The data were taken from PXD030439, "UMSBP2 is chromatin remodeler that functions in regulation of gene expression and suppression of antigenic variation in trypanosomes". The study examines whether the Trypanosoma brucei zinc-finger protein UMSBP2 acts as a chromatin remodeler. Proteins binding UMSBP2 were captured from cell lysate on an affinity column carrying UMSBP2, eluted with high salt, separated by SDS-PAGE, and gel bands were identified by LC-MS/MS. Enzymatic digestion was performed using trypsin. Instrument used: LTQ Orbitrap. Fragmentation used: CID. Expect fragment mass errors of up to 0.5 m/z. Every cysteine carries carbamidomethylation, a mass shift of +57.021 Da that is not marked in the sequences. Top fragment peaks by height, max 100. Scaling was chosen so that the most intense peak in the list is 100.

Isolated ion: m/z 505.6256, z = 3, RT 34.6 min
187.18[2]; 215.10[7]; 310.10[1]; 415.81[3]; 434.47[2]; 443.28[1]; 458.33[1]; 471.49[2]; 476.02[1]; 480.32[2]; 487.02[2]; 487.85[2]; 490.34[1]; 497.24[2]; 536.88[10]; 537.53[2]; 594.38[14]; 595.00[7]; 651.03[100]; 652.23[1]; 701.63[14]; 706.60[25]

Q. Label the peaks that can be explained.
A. y4 at 458.33 | y7^2 at 415.81 | y8^2 at 480.32 | y9^2 at 536.88 | y10^2 at 594.38 | y11^2 at 651.03 | y11^3 at 434.47 | y12^2 at 701.63 | b2 at 215.10 | b4 at 443.28 | a2 at 187.18

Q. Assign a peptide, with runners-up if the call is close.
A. LTLDIEPFKPVSR (confidence 0.99)